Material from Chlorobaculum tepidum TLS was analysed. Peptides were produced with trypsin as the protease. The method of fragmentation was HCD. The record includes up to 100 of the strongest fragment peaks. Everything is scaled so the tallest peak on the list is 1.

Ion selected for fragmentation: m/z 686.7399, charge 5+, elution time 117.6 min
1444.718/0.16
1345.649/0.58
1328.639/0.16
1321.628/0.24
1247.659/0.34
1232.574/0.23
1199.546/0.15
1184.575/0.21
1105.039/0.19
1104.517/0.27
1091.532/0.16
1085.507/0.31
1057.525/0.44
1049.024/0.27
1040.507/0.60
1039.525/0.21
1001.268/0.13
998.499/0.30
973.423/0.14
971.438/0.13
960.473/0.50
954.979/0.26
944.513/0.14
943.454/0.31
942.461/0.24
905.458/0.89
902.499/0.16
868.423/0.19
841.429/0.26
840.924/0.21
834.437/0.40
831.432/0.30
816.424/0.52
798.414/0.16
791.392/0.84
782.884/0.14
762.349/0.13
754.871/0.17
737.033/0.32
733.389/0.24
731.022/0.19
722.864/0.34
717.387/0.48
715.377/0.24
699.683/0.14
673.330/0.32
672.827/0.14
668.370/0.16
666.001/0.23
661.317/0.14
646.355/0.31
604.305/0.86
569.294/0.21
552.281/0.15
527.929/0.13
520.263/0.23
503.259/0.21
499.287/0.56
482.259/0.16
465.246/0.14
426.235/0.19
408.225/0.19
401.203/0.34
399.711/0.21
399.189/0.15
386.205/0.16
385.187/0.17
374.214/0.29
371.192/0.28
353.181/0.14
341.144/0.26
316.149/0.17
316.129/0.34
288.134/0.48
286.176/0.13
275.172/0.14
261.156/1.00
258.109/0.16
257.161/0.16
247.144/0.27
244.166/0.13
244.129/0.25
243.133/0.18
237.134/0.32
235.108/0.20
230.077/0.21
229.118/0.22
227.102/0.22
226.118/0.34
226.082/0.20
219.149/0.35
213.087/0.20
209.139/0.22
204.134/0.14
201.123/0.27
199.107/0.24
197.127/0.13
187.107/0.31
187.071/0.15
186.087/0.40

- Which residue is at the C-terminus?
  K, that is, lysine.

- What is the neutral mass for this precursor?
  By the relation M = (m/z − 1.00728) × 5, M is 3428.663 Da.

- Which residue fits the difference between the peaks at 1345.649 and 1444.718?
  The observed gap, 99.069, agrees with the residue mass of valine (V), 99.068.

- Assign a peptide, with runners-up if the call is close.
  KQEIFSTAADNQTSVEVHVLQGERPMASDNK, probability 99%

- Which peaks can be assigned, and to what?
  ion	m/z
y2-17	244.129
b2	257.161
AAD internal	258.109
y2	261.156
SVE internal	316.149
QEI-18 internal	353.181
QEI internal	371.192
b3	386.205
VEVH internal	465.246
b4-17	482.259
b4	499.287
y14^3	527.929
b5	646.355
y18^3	666.001
y12^2	673.330
y19^3	699.683
b6-18	715.377
y13^2	722.864
b6	733.389
y7	762.349
y14-17^2	782.884
y14^2	791.392
b7-18	816.424
b7	834.437
y15^2	840.924
y15^2 13C	841.429
y17^2	954.979
y18^2	998.499
y19-17^2	1040.507
y19^2	1049.024
b10	1091.532
y10	1104.517
y11	1232.574
y12-17	1328.639
y12	1345.649
y13	1444.718

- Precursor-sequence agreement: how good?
  Computed m/z 686.7399, giving 0.0 ppm error.

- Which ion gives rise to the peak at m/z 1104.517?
  m/z 1104.517, ion y10, the last 10 residues (GERPMASDNK), charge 1+.

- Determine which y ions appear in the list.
  y2, y7, y10, y11, y12, y13, y14, y15, y17, y18 and y19.

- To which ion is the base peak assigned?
  m/z 261.156 corresponds to y2, i.e. the last 2 residues (NK), charge 1+.